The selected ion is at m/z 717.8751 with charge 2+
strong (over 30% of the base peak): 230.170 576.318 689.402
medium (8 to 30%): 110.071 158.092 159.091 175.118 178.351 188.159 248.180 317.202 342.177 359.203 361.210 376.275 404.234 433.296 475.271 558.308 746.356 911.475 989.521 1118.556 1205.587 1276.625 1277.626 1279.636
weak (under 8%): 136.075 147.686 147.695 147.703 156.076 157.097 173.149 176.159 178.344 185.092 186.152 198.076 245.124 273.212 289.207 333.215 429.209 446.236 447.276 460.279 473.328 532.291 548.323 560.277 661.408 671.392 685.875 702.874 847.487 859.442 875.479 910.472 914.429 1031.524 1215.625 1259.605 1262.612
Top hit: (+229.16)-SSATLWNSPSR - 90%
Modifications: a TMT 6/10/11-plex tag on the N-terminus; Calculated mass: 1433.7466 Da; Bond coverage: 9 of 10; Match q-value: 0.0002; Precursor neutral mass: 1433.736 Da; Residues whose order the peaks leave open: P9-S10
Fragment ions: 175.118 y1 +R, 359.203 y3 +PS, 446.236 y4 +S, 560.277 y5 +N, 746.356 y6 +W, 859.442 y7 +L, 1031.524 y9 +AT, 1118.556 y10 +S, 317.202 b1 +(+229.16)-S, 404.234 b2 +S, 475.271 b3 +A, 576.318 b4 +T, 689.402 b5 +L, 875.479 b6 +W, 989.521 b7 +N, 158.092 y1-17, 245.124 y2-17, 342.177 y3-17, 429.209 y4-17, 558.308 b4-18, 671.392 b5-18, 289.207 a1, 447.276 a3, 548.323 a4, 661.408 a5, 847.487 a6, 159.091 Imm-W, 230.170 tag ion

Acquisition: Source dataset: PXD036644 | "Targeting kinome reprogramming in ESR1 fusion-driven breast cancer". Species in the dataset: Homo sapiens and Mus musculus. The sample: material: patient-derived xenograft tumor; clinical group: ER-positive breast cancer; fraction: 04. Proteins were proteolysed with trypsin. Fragment spectra were generated by HCD and measured on LTQ Orbitrap.